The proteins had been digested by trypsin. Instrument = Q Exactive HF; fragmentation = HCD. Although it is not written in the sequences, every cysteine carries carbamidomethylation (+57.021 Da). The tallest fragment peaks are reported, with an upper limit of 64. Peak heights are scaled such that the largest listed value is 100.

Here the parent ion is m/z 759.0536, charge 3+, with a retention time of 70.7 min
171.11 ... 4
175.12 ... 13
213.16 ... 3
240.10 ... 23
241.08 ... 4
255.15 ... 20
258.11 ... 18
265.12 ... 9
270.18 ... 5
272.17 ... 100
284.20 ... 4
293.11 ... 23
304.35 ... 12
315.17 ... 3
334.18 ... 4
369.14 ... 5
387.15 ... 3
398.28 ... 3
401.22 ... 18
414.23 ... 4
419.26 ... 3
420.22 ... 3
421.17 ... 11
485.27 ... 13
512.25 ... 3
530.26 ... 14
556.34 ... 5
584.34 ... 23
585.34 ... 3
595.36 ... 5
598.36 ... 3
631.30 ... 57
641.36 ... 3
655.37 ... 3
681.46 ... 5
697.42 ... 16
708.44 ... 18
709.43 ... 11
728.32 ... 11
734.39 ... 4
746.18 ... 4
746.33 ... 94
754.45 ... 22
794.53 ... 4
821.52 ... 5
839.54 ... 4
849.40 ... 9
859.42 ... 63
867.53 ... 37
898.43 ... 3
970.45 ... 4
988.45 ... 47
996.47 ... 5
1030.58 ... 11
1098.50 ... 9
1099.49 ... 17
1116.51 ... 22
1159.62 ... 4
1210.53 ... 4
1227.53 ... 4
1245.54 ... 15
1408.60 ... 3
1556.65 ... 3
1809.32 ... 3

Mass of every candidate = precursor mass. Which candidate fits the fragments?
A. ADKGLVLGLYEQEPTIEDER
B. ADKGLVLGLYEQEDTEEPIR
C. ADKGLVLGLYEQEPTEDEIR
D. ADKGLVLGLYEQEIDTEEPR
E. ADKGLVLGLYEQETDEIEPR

D, which is ADKGLVLGLYEQEIDTEEPR.

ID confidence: 99%
Peak identities: 175.12 [y1], 272.17 [y2], 401.22 [y3], 530.26 [y4], 631.30 [y5], 746.33 [y6], 859.42 [y7], 988.45 [y8], 1116.51 [y9], 1245.54 [y10], 1408.60 [y11], 315.17 [b3], 485.27 [b5], 584.34 [b6], 697.42 [b7], 754.45 [b8], 867.53 [b9], 1030.58 [b10], 1159.62 [b11], 255.15 [y2-NH3], 512.25 [y4-H2O], 728.32 [y6-H2O], 970.45 [y8-H2O], 1098.50 [y9-H2O], 1099.49 [y9-NH3], 1227.53 [y10-H2O], 556.34 [a6], 839.54 [a9], 171.11 [internal GL], 213.16 [internal LV], 240.10 [internal EQ-H2O], 258.11 [internal EQ], 265.12 [internal YE-CO], 270.18 [internal GLV], 284.20 [internal LGL], 293.11 [internal YE], 334.18 [internal GLY], 369.14 [internal EQE-H2O], 387.15 [internal EQE], 398.28 [internal KGLV], 414.23 [internal DKGL], 421.17 [internal YEQ]